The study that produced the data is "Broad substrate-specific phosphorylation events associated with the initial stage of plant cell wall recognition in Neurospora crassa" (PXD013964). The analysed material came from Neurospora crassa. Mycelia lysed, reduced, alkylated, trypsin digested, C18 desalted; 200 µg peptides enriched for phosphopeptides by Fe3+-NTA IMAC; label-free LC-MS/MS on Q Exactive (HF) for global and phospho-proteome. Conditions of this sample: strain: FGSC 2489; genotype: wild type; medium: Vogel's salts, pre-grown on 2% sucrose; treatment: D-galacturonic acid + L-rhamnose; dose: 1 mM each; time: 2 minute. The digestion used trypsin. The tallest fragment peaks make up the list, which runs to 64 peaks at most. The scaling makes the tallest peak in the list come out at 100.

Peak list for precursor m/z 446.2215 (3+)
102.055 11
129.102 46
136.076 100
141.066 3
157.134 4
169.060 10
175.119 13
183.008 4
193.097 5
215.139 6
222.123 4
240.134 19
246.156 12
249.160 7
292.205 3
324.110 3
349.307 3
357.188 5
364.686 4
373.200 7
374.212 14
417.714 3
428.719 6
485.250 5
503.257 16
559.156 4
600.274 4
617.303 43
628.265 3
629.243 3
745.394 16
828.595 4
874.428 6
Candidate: EGYLEKNEQAR [secure]
Chemical formula: C56H89N17O21
Precursor mass error: +0.6 ppm
Bond coverage: 7 of 10
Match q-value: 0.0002
Source protein: 60S ribosomal protein L8 (NCU04779, Q7S630)
Residues: 172-182
Taxon: Neurospora crassa
Measured neutral mass: 1335.643 Da
Ions assigned: 102.055 [a1]; 136.076 [immonium Y]; 169.060 [b2-H2O]; 175.119 [y1]; 246.156 [y2]; 357.188 [y3-NH3]; 364.686 [y6-NH3 2+]; 373.200 [y6 2+]; 374.212 [y3]; 428.719 [y7-H2O 2+]; 485.250 [y4-H2O]; 503.257 [y4]; 600.274 [y5-NH3]; 617.303 [y5]; 745.394 [y6]; 874.428 [y7]